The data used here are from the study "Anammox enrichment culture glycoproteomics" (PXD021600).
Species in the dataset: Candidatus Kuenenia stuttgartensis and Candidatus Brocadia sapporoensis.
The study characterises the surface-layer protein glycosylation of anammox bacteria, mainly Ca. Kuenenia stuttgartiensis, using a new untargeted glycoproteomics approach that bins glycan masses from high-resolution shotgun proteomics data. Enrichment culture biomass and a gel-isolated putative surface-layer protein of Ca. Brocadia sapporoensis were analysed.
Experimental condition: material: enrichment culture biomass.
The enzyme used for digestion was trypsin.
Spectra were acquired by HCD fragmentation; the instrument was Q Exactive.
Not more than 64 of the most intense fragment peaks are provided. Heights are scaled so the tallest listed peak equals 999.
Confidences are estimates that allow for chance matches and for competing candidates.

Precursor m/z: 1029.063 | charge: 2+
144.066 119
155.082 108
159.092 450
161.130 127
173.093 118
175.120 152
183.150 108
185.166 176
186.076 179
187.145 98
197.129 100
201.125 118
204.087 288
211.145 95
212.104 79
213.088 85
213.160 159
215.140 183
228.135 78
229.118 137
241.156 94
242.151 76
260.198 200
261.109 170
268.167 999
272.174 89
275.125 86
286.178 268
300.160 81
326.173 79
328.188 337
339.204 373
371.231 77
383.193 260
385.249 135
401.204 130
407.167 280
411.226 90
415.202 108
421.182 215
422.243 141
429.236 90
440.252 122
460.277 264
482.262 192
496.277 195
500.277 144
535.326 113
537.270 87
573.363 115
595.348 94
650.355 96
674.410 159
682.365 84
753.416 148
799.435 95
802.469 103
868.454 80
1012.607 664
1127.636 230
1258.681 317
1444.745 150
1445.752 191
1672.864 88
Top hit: no peptide assigned
Precursor neutral mass: 2056.111 Da